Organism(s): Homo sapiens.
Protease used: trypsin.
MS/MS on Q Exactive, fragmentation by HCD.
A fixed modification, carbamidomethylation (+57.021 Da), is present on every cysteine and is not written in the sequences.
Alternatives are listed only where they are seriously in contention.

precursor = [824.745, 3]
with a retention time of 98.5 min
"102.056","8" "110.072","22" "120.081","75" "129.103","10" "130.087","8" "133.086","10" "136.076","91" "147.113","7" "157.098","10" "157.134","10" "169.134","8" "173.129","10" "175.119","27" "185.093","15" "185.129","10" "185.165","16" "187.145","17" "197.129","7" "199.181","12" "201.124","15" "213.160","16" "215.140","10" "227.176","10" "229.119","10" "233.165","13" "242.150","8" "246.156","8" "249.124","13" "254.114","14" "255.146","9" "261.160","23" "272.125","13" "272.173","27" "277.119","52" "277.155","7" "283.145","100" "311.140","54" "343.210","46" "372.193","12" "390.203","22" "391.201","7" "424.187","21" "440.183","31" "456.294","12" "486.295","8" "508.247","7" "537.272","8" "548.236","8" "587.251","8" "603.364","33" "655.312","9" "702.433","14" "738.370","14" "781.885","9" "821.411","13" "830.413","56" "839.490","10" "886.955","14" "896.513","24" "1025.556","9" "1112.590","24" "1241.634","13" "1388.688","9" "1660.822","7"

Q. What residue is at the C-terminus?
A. It is arginine (R).

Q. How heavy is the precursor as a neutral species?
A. The calculation (m/z − 1.00728) × 3 returns 2471.213 Da.

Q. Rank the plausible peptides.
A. YFEFLLPSSFESEGHVFIAPR
Match probability: 0.99

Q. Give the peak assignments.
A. 283.145 is a2, 136.076 is immonium Y, 120.081 is immonium F, 830.413 is y15^2, 311.140 is b2, 277.119 is internal-FE, 343.210 is y3, 603.364 is y5, 440.183 is b3, 175.119 is y1, 272.173 is y2, 896.513 is y8, 1112.590 is y10, 261.160 is internal-FL, 390.203 is internal-EFL, 110.072 is immonium H, 424.187 is internal-FEF, 185.093 is internal-PS, 702.433 is y6, 254.114 is internal-PSS-H2O, 886.955 is y16^2, 738.370 is y13^2, 249.124 is internal-FE-CO, 233.165 is internal-FL-CO, 272.125 is internal-PSS, 821.411 is y15-H2O^2, 1241.634 is y11, 372.193 is internal-EFL-H2O, 456.294 is y4, 199.181 is internal-LL-CO, 157.134 is internal-IA-CO, 839.490 is y7, 157.098 is internal-PS-CO, 227.176 is internal-LL, 185.129 is internal-IA, 1025.556 is y9, 781.885 is y14^2, 255.146 is y2-NH3, 1388.688 is y12, 537.272 is internal-FEFL, 548.236 is internal-PSSFE, 587.251 is b4, 102.056 is immonium E

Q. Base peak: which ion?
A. What appears at m/z 283.145 is a2, namely the first 2 residues (YF), charge 1+, minus CO.

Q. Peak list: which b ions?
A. b2, b3 and b4.